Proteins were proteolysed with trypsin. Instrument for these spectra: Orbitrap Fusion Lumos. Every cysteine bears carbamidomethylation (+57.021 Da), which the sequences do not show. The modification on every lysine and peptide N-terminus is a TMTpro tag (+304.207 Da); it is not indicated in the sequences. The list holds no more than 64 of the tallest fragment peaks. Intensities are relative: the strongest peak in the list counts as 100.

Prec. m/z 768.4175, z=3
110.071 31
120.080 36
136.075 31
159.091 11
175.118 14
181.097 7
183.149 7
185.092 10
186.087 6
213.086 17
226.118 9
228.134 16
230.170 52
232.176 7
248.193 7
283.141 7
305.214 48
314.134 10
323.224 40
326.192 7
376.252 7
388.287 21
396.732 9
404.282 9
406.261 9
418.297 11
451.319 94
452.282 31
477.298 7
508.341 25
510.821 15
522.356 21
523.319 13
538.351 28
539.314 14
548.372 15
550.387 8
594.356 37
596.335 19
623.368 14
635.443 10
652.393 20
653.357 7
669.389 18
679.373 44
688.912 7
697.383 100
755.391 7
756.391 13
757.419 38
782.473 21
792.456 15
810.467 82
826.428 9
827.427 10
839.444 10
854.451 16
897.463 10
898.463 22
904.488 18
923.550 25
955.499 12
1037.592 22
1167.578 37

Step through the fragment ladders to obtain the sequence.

For the precursor at m/z 768.4175 in charge state 3+, the neutral mass is 2302.231 Da.

y-ion ladder, read starting at the C-terminus, from H2O plus a proton (19.018):
y1 451.319: +432.301 = K(+304.21)
y2 538.351: +87.032 = S
y3 652.393: +114.042 = N
y5 854.451: +202.058 = a gap (could be A + M, or D + S, in either order)
y6 955.499: +101.048 = T
y8 1167.578: +212.079 = a gap (could be D + P, in either order)
Between the last y ion and the whole peptide (MH+): 1135.66 = a gap, not read here

The b series goes from the N-terminus, and its starting value is a proton (1.007):
b1 452.282: +451.275 = F with the terminal +304.21
b2 539.314: +87.032 = S
b3 596.335: +57.021 = G
b4 697.383: +101.048 = T
b5 810.467: +113.084 = L/I
b6 923.550: +113.083 = L/I
b7 1037.592: +114.042 = N

Across the two ladders, b 1037.592 to the complement of y 1167.578: 99.08 = V

Result: FSGTLLNV[gap 212.079]T[gap 202.058]NSK, incomplete where a mass is shown. Leu and Ile weigh the same, so both are written L.

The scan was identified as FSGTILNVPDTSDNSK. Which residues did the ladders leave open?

212.079 Da is PD, whose residues add up to 212.080.
202.058 Da is SD, whose residues add up to 202.059.
Total: 2302.230 Da calculated, 2302.231 Da from the precursor.

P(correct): 0.99
Marked peaks: {"imm(F)": 120.080, "int(PD-28)": 185.092, "int(PD)": 213.086, "int(LN)": 228.134, "intact tag": 305.214, "int(PDT)": 314.134, "y1": 451.319, "b1": 452.282, "y2": 538.351, "b2": 539.314, "b3": 596.335, "y3": 652.393, "a4": 669.389, "b4-18": 679.373, "b4": 697.383, "a5": 782.473, "b5-18": 792.456, "b5": 810.467, "y5": 854.451, "b6": 923.550, "y6": 955.499, "b7": 1037.592, "y8": 1167.578}